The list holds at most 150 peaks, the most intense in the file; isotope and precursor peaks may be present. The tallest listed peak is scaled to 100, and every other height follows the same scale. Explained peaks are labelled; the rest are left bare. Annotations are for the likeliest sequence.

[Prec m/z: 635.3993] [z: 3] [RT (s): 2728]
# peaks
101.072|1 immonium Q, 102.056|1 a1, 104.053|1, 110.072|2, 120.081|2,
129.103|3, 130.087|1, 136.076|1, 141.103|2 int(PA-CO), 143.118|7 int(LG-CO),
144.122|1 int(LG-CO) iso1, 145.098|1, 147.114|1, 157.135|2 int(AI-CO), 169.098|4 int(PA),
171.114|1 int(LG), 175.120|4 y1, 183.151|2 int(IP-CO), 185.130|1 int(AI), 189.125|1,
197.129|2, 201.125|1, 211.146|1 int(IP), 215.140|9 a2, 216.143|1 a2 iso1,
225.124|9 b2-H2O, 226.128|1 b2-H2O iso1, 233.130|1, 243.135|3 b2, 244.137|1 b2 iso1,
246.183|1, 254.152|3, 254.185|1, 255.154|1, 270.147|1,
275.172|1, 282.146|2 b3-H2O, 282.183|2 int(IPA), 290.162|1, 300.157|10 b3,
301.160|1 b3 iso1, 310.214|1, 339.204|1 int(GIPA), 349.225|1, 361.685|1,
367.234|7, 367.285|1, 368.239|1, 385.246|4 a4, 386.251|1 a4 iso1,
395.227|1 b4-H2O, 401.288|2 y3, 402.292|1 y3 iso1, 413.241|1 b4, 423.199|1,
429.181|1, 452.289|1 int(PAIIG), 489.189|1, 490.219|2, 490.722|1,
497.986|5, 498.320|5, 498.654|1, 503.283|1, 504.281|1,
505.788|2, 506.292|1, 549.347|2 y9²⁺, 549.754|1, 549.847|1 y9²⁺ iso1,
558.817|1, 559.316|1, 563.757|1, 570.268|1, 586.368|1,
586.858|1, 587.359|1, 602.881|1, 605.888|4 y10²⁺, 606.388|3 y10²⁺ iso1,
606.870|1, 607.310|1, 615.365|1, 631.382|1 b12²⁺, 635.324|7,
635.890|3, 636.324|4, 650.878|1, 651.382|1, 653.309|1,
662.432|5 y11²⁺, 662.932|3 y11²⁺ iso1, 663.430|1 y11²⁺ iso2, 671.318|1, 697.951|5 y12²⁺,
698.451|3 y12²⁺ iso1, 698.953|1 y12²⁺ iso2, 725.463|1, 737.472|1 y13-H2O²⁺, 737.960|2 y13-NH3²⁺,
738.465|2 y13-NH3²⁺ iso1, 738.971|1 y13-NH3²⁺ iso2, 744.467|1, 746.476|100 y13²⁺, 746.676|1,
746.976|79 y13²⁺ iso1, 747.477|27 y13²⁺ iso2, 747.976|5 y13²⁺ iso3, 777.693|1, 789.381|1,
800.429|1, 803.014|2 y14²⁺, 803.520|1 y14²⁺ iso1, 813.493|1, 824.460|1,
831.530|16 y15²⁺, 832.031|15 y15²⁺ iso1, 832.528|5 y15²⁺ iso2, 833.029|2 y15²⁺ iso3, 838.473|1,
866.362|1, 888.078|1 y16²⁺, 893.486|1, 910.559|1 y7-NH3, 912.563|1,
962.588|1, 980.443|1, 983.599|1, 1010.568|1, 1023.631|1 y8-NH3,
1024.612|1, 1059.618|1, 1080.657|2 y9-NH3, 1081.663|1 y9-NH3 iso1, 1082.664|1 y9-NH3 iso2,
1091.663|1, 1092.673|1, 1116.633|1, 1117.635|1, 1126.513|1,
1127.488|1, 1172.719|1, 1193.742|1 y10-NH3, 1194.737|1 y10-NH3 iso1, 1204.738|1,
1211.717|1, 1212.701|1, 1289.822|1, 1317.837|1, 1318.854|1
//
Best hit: ELGIPAIIGIQRLEILR (confidence 99%)
Modified residues: none
Chemical formula: C87H154N24O23
Theoretical neutral mass: 1903.1619 Da
Precursor error: +7.5 ppm
Cleavages seen: 11 of 16
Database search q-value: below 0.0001
Source protein: Phosphoenolpyruvate synthase (DVU_1833, Q72B07)
Location: 534-550
Neutral mass: 1903.176 Da
Stretches of unproven order: G9-R12, L13-E14

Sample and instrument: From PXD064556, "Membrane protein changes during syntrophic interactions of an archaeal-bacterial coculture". Organisms in this study: Nitratidesulfovibrio vulgaris str. Hildenborough and Methanococcus maripaludis S2. Recorded for this sample: material: whole cells; medium: CCMA medium, anaerobic, 37 °C; time: stationary phase. Peptides were generated by digestion with trypsin. Instrument: Orbitrap Exploris 480 (fragmentation by HCD).